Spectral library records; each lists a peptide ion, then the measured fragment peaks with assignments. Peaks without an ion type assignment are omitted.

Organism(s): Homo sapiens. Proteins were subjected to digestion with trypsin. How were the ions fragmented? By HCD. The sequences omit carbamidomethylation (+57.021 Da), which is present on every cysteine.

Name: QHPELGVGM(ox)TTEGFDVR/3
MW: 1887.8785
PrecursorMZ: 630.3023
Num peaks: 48
110.072 5 H immonium
120.082 3 F immonium
129.103 2 GV-CO internal
157.098 2 GV internal
158.093 2 y_1-NH3
175.120 15 y_1
185.093 6 TT-H2O internal
199.109 4 PE-CO internal
203.104 3 TT internal
205.065 4 GM(ox) internal
227.104 9 PE internal
248.115 21 b_2-H2O
249.099 29 b_2-NH3
257.161 4 y_2-NH3
266.126 5 b_2
274.188 100 y_2
288.100 3 GM(ox)T-H2O internal
306.112 2 GM(ox)T internal
320.127 2 GFD internal
340.188 6 PEL internal
389.216 6 y_3
397.210 6 PELG internal
409.712 2 b_8^2
474.213 3 b_4-H2O
475.195 5 b_4-NH3
496.280 4 PELGV internal
536.287 4 y_4
553.302 3 PELGVG internal
587.295 4 b_5-H2O
588.282 5 b_5-NH3
593.307 36 y_5
605.308 2 b_5
644.318 7 b_6-H2O
645.306 11 b_6-NH3
662.329 7 b_6
704.338 6 y_6-H2O
722.350 27 y_6
733.404 2 a_7
743.386 6 b_7-H2O
744.377 7 b_7-NH3
761.397 7 b_7
800.408 6 b_8-H2O
801.397 10 b_8-NH3
818.418 12 b_8
823.398 17 y_7
906.432 2 y_8-H2O
924.445 13 y_8
948.436 2 b_9-NH3
Match probability: 0.99

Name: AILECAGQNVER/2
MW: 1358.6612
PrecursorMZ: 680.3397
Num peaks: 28
101.071 6 Q immonium
102.055 8 E immonium
129.066 8 AG internal
133.043 12 C(cam) immonium
157.133 80 a_2
175.119 24 y_1
185.129 69 b_2
199.181 60 IL-CO internal
215.140 16 LE-CO internal
227.175 44 IL internal
232.075 4 CA internal
243.134 22 LE internal
298.212 29 b_3
304.161 10 y_2
399.259 7 a_4
403.164 10 LEC internal
403.226 5 y_3
427.253 6 b_4
467.214 15 y_8^2
517.272 17 y_4
588.280 7 y_10^2
645.329 10 y_5
702.352 66 y_6
773.390 56 y_7
933.420 100 y_8
1044.455 10 y_9-H2O
1062.467 86 y_9
1175.547 56 y_10
Match probability: 0.99